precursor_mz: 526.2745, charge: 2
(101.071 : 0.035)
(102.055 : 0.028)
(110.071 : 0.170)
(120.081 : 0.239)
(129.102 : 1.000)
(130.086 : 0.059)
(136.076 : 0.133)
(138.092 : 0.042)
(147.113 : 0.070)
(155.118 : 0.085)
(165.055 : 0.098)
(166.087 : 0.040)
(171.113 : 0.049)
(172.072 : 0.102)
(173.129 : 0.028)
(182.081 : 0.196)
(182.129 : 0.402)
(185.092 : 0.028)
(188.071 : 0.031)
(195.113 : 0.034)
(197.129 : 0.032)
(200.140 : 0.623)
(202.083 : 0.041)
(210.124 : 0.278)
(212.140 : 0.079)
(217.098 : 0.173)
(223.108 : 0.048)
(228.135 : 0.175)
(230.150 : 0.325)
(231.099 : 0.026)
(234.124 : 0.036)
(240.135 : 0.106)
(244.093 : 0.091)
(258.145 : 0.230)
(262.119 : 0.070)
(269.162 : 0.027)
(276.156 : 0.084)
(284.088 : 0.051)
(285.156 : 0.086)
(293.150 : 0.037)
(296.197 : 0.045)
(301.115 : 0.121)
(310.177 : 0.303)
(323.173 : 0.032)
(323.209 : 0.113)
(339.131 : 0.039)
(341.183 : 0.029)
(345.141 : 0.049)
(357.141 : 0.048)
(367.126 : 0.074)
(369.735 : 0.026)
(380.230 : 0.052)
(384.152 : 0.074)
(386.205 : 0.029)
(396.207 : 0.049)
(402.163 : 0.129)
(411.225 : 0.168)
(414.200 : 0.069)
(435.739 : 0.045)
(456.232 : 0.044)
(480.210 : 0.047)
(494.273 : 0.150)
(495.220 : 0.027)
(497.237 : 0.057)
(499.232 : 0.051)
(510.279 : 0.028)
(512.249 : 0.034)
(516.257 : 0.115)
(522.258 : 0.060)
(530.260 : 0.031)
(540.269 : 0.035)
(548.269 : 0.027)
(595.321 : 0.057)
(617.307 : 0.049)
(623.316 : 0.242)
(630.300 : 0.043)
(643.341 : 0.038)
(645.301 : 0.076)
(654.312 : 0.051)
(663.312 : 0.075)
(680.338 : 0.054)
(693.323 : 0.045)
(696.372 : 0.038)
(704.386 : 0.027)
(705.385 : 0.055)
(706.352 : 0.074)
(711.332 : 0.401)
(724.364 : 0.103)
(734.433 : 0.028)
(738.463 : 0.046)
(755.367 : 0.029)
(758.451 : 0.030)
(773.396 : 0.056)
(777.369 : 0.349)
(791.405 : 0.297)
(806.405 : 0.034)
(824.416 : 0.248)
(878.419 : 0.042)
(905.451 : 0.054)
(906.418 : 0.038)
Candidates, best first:
1. QVIGNETKY [high, 99%]
Modified residues: none | Elemental formula: C46H74N12O16 | Calculated mass: 1050.5346 Da | Precursor mass error: -0.1 ppm | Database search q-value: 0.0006 | Organism: Caenorhabditis elegans | Order not fixed by the main ion series: Q1-V2
Peak annotations: [(182.081, "y1"), (310.177, "y2"), (411.225, "y3"), (540.269, "y4"), (654.312, "y5"), (711.332, "y6"), (824.416, "y7"), (228.135, "b2"), (435.739, "b8^2"), (293.150, "y2-17"), (522.258, "y4-18"), (693.323, "y6-18"), (806.405, "y7-18"), (210.124, "b2-18"), (323.209, "b3-18"), (380.230, "b4-18"), (494.273, "b5-18"), (623.316, "b6-18"), (724.364, "b7-18"), (101.071, "a1"), (200.140, "a2"), (285.156, "int IGN"), (301.115, "int GNE"), (345.141, "int NET"), (402.163, "int GNET"), (414.200, "int IGNE"), (102.055, "E immonium"), (136.076, "Y immonium")]

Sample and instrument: The sample analysed here came from Caenorhabditis elegans. Sample conditions: strain: syp-4::ha(ie29); gfp::cosa-1(meIs8); genotype: HA-tagged SYP-4, GFP-tagged COSA-1; material: meiotic nuclei from germline; time: young adult (48 hours after L1); medium: peptone-enriched nematode growth medium with E. coli OP50; treatment: bait: anti-HA antibody (SYP-4::HA); extract: anti-HA immunoprecipitation, in-gel digestion. Protease: chymotrypsin.